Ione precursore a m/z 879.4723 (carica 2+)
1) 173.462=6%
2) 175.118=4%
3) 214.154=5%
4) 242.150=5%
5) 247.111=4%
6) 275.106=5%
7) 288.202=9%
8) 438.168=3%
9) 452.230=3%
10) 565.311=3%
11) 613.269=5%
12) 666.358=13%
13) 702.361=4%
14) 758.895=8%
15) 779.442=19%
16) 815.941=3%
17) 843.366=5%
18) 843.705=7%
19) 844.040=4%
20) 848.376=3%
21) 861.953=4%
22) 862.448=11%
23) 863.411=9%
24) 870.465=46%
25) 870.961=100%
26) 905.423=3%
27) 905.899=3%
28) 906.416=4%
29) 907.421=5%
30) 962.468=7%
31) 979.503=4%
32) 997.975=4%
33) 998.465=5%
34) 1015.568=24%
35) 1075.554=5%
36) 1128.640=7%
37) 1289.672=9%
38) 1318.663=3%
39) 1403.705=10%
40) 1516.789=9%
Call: QLLNC(cm)LHVITLYNR (secure, 99%)
Modifications: carboxymethylation on C5
Bond coverage: 10 of 13
Neutral mass: 1756.930 Da
Residues the ladder does not order: Q1-L2, H7-V8, Y12-N13
Matched peaks: prec-NH3++ at 870.96 | prec-H2O++ at 870.47 | y8+ at 1015.57 | y6+ at 779.44 | y5+ at 666.36 | y11+ at 1403.71 | y10+ at 1289.67 | b7-NH3+ at 863.41 | y12+ at 1516.79 | y12++ at 758.90 | y9+ at 1128.64 | b8-NH3+ at 962.47 | int. C(cm)L at 275.11 | a2+ at 214.15 | b2+ at 242.15 | b5-NH3+ at 613.27 | b9-NH3+ at 1075.55 | y1+ at 175.12 | y11++ at 702.36 | int. C(cm)L-CO at 247.11 | b8+ at 979.50 | y4+ at 565.31 | y3+ at 452.23

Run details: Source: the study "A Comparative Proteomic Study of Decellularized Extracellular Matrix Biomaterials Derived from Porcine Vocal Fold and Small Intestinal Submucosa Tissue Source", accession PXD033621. Derived from Sus scrofa. The study compares the proteomes of decellularized extracellular matrix (dECM) biomaterials from two porcine tissue sources. Native vocal fold tissue, vocal fold dECM, and a commercial small intestinal submucosa dECM were each analysed in six runs. The sample was digested using trypsin. Spectra were acquired on Orbitrap Fusion.